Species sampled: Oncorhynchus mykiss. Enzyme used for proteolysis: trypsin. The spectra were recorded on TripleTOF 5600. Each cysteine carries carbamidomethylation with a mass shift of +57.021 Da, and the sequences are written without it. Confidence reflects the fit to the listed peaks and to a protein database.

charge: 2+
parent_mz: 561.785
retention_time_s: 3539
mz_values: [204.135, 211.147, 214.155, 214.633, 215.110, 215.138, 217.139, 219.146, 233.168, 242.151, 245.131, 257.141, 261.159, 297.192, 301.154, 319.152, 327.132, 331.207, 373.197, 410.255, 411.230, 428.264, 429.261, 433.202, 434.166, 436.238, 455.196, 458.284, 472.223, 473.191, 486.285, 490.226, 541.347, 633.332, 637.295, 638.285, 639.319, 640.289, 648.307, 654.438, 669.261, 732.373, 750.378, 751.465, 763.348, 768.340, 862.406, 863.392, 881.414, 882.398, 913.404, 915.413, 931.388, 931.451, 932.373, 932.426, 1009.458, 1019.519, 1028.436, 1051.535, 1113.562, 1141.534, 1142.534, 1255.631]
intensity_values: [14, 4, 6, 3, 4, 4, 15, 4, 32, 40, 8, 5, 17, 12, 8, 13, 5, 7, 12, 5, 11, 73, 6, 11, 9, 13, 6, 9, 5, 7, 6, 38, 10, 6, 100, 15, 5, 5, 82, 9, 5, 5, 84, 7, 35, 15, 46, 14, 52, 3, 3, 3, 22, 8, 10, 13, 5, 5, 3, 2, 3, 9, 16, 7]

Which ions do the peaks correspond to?
204.135 → y2
433.202 → y4
490.226 → y5
637.295 → y6
319.152 → y6 2+
750.378 → y7
881.414 → y8
1051.535 → y10
242.151 → b3
373.197 → b4
633.332 → b6
301.154 → y3-H2O
472.223 → y5-H2O
473.191 → y5-NH3
732.373 → y7-H2O
863.392 → y8-H2O
214.155 → a3
217.139 → internal-LM-CO
245.131 → internal-LM
261.159 → internal-LF
434.166 → internal-FGND

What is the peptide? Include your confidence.
- AGLMLFGNDGK (prob. 0.99)

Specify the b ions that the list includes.
b3, b4 and b6.

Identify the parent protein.
10-formyltetrahydrofolate dehydrogenase (ALDH1L1, A0A8C7PB07), residues 289 to 299 (other genes whose proteins hold it: 1).

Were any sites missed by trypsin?
None were missed.